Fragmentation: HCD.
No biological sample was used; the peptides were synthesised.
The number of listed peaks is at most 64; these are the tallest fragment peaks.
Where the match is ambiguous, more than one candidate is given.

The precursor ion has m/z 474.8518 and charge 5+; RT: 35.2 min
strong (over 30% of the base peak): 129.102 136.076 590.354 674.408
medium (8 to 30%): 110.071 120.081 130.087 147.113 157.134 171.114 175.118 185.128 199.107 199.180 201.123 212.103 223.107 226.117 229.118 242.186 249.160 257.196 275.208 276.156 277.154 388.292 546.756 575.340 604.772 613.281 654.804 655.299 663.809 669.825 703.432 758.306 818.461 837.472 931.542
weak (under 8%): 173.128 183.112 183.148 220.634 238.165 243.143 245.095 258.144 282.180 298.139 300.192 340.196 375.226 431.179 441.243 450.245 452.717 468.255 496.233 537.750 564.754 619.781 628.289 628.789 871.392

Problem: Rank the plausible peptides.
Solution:
1. TPNKQPSDHSYALLDLDSLKK (confident)

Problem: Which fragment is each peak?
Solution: 147.11 y1 +K, 275.21 y2 +K, 388.29 y3 +L, 238.17 y4^2 +S, 590.35 y5 +D, 703.43 y6 +L, 818.46 y7 +D, 931.54 y8 +L, 199.11 b2 +TP, 441.24 b4 +NK, 546.76 b10^2, 628.29 b11^2 +Y, 663.81 b12^2 +A, 129.10 y1-H2O, 130.09 y1-NH3, 257.20 y2-H2O, 276.16 b5-H2O^2, 537.75 b10-H2O^2, 619.78 b11-NH3^2, 654.80 b12-H2O^2, 655.30 b12-NH3^2, 171.11 a2, 340.20 PNK internal, 431.18 DLDS internal, 468.26 PNKQ internal, 110.07 imm. H, 136.08 imm. Y, 628.79 b11^2+i

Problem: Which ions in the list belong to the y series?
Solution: y1, y2, y3, y4, y5, y6, y7 and y8.

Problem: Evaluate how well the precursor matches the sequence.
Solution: Using the theoretical m/z of 474.8518, one obtains an error of 0.0 ppm.